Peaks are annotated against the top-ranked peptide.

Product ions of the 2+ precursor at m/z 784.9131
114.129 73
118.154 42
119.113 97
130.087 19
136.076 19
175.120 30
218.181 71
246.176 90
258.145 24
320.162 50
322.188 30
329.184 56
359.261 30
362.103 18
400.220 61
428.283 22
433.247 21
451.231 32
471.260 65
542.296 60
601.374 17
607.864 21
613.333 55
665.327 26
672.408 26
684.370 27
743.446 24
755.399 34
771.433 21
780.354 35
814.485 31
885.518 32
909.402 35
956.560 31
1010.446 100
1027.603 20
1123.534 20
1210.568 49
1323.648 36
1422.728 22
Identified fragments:
175.120	y1
471.260	y5
542.296	y6
613.333	y7
Putative peptide: C[Carbamidomethyl]RPRRDGGAAAAGPR picked at isotope +1
Reliability: uncertain, 55%
Not ruled out: something else - uncertain, 45%
Neutral mass: 1567.812 Da (M+1 peak)

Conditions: Source organism: Homo sapiens. The fragmentation method was HCD.